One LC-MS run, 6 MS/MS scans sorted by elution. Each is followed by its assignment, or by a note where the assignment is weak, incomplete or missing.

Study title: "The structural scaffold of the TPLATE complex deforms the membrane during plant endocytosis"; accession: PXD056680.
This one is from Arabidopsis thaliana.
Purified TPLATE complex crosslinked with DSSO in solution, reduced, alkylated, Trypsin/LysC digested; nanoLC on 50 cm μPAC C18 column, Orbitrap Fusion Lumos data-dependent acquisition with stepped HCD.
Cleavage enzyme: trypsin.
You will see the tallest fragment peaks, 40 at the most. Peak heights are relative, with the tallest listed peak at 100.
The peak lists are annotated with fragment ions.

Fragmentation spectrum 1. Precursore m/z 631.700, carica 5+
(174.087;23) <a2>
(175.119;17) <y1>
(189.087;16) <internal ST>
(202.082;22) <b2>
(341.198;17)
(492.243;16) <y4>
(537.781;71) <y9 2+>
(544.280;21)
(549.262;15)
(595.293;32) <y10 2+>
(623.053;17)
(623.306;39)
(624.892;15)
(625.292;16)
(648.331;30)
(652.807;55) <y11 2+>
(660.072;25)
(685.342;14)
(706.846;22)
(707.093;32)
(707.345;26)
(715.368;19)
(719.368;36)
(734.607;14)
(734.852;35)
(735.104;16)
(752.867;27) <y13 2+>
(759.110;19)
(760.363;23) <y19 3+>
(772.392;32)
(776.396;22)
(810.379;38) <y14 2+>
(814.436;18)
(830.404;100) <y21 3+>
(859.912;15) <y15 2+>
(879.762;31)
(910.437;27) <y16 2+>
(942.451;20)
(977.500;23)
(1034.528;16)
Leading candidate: NSESTFPLHQH[Carbamidomethyl]TVDSLDDERPSIETSR (speculative, 15%); alternatively NSESTFPLH[Carbamidomethyl]QHTVDSLDDERPSIETSR (speculative, 15%)
The peaks do not settle the modification site.

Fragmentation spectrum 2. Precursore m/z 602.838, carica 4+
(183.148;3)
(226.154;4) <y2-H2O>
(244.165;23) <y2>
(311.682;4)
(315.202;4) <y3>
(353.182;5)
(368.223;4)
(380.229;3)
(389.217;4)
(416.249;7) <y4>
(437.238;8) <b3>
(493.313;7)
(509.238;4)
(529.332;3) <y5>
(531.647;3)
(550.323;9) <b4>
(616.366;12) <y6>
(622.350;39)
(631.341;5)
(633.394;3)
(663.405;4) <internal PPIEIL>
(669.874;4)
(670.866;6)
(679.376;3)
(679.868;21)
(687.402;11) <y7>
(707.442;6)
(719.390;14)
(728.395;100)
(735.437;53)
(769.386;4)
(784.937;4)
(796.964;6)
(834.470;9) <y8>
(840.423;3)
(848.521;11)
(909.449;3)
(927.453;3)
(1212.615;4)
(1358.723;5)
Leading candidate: K[Glutaryl]PPIEILPPGMSSIFASITAPK (tentative, 40%)

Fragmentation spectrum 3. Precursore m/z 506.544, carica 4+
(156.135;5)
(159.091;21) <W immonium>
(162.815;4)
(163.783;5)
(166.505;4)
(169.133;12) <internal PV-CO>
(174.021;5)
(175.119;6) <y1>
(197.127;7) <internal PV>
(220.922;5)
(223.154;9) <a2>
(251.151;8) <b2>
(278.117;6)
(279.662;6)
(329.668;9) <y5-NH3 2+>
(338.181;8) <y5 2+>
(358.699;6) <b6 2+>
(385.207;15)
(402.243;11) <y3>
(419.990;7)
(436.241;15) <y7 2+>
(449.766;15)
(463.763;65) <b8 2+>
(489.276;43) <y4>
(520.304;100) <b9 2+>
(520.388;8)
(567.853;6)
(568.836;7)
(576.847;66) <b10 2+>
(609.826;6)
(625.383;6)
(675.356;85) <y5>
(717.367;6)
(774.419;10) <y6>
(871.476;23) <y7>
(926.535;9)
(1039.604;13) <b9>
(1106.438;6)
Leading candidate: HLGLH[Carbamidomethyl]TPIIIPVWSQVR (speculative, 30%); alternatively HIGIH[Carbamidomethyl]TPIIIPVWSQVR (speculative, 30%)
I/L variants: identical fragment masses.

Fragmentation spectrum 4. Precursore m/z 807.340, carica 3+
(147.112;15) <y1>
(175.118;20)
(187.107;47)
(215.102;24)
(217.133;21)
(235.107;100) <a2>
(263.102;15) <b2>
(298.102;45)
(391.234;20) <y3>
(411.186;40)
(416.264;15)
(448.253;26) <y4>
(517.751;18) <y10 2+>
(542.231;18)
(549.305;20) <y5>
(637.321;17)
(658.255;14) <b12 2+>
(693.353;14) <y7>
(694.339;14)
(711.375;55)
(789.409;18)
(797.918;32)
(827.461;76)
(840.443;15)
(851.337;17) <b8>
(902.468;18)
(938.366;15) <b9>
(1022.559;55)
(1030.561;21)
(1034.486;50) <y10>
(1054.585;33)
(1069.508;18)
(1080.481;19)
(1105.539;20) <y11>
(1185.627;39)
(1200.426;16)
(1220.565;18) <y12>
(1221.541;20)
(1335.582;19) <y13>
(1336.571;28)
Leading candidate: DFSGSHGYSFDDAD[Dehydrated]PFGSTGPFK (good, 85%)

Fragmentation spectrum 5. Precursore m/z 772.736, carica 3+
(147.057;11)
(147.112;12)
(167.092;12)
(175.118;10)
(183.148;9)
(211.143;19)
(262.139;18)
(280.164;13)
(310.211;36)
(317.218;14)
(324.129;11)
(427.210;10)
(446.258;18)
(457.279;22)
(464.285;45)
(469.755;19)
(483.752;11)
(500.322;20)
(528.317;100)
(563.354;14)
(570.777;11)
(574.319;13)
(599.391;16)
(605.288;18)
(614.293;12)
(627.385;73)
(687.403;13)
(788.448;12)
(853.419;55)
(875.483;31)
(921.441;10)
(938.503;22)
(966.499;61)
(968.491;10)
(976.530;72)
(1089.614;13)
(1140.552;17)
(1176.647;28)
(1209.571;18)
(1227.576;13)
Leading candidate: no confident match

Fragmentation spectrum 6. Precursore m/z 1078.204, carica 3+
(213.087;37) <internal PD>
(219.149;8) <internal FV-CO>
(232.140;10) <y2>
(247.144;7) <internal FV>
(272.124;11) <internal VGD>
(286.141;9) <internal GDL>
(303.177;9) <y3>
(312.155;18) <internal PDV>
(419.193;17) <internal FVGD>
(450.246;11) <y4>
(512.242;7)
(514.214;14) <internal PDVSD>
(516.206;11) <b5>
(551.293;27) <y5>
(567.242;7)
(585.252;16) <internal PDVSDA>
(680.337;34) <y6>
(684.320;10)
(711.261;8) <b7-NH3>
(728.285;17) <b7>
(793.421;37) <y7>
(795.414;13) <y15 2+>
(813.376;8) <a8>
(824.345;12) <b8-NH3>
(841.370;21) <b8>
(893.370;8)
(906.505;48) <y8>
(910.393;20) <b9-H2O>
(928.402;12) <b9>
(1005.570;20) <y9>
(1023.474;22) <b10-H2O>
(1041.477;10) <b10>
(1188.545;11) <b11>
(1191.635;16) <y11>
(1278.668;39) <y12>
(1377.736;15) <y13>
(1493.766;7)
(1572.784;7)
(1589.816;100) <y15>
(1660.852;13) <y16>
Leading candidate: [Carbamidomethyl]-ASENGPDLSIFVGDLAPDVSDAVLLETFAGR (speculative, 30%); alternatively ASE[Carbamidomethyl]NGPDLSIFVGDLAPDVSDAVLLETFAGR (speculative, 30%)
The peaks do not settle the modification site.